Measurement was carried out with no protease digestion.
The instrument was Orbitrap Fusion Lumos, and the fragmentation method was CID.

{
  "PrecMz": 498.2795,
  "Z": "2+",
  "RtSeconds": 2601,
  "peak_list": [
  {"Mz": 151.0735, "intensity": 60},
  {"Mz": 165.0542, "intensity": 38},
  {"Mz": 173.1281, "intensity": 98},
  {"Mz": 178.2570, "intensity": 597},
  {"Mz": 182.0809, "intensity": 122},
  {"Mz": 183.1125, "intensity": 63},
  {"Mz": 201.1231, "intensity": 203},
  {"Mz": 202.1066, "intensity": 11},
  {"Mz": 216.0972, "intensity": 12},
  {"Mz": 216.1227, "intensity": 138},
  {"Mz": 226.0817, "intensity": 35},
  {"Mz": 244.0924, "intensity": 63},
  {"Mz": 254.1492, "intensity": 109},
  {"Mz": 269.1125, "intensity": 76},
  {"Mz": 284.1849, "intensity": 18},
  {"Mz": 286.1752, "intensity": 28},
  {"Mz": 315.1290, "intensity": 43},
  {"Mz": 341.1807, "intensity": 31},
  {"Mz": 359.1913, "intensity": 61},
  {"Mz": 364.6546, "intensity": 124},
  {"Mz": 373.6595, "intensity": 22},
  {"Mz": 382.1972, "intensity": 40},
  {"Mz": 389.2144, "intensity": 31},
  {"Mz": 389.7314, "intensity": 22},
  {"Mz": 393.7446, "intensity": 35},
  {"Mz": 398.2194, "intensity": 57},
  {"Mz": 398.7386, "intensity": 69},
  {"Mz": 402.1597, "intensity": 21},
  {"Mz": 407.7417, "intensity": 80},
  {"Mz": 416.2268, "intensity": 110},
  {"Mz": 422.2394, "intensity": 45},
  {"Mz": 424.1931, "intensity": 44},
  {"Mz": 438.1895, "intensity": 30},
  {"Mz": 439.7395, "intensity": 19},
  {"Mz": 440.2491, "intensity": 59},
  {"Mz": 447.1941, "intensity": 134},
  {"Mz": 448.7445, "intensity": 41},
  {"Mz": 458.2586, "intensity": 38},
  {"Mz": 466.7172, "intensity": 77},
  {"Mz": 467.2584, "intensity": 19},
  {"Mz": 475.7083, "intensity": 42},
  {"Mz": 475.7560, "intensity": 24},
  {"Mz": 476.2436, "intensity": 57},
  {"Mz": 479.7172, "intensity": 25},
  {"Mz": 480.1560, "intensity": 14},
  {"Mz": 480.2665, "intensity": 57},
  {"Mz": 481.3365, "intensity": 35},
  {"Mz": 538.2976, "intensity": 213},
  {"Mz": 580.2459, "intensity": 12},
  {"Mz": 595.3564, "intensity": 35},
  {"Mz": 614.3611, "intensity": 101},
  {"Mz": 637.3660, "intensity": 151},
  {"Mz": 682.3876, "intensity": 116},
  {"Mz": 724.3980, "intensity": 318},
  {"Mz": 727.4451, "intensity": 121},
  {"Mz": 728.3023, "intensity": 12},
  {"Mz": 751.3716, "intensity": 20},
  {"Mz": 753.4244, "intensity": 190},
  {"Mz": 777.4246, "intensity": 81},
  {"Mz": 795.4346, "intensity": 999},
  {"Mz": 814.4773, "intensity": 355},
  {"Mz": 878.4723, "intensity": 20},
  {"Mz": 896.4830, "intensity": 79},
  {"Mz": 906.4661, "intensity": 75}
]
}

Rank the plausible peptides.
VTASVRLSY (0.99)

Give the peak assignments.
m/z 182.0809: y1
m/z 269.1125: y2
m/z 382.1972: y3
m/z 538.2976: y4
m/z 637.3660: y5
m/z 724.3980: y6
m/z 795.4346: y7
m/z 398.2194: y7++
m/z 896.4830: y8
m/z 448.7445: y8++
m/z 201.1231: b2
m/z 359.1913: b4
m/z 458.2586: b5
m/z 614.3611: b6
m/z 727.4451: b7
m/z 814.4773: b8
m/z 407.7417: b8++
m/z 777.4246: y7-H2O
m/z 389.2144: y7-H2O++
m/z 878.4723: y8-H2O
m/z 439.7395: y8-H2O++
m/z 183.1125: b2-H2O
m/z 254.1492: b3-H2O
m/z 341.1807: b4-H2O
m/z 440.2491: b5-H2O
m/z 398.7386: b8-H2O++
m/z 173.1281: a2
Another precursor seems to contribute: NEASVLHNL (2+, m/z 498.76): b2 244.0924, b3 315.1290, b4 402.1597, y5 595.3564, y6 682.3876, b7 751.3716, y7 753.4244